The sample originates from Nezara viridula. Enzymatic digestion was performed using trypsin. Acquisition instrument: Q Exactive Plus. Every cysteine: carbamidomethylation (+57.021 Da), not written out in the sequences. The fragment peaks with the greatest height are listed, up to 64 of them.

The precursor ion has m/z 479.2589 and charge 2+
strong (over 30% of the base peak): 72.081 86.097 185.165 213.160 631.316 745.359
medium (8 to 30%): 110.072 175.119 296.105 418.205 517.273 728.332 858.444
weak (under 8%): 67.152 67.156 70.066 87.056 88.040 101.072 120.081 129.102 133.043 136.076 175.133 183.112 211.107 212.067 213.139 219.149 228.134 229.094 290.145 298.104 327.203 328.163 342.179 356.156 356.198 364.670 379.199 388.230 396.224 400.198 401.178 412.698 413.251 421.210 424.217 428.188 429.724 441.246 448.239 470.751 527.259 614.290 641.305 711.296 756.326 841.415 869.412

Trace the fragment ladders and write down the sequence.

The uncharged mass of the precursor at m/z 479.2589 (2+) is 956.503 Da.

From a start of water plus a proton (19.018), the y ions read from the C-terminal end:
y1 175.119: +156.101 = R
y2 290.145: +115.026 = D
y3 418.205: +128.060 = Q
y4 517.273: +99.068 = V
y5 631.316: +114.043 = N
y6 745.359: +114.043 = N
y7 858.444: +113.085 = L/I
From: last y ion; to: whole peptide (MH+); difference: 99.07 = V

The b ladder begins at 1.007 (a proton) and is read from the N-terminus:
b2 213.160: +212.153 = maybe L/I + V; order not shown
b3 327.203: +114.043 = N
b4 441.246: +114.043 = N

matched_peptide = VLNNVQDR; calculated_mass = 956.504 Da. Telling L from I takes more than these masses.

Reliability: 0.99
Fragment annotation:
y1 175.119
y2 290.145
y3 418.205
y4 517.273
y5 631.316
y6 745.359
y7 858.444
y7^2 429.724
b2 213.160
b3 327.203
b4 441.246
y3-H2O 400.198
y3-NH3 401.178
y5-NH3 614.290
y6-NH3 728.332
y6-NH3^2 364.670
y7-NH3 841.415
y7-NH3^2 421.210
b4-NH3 424.217
a2 185.165
a4 413.251
precursor-NH3^2 470.751
int LN 228.134
int NN 229.094
int NNV 328.163
int LNN 342.179
immonium V 72.081
immonium L/I 86.097
immonium N 87.056
immonium D 88.040
immonium Q 101.072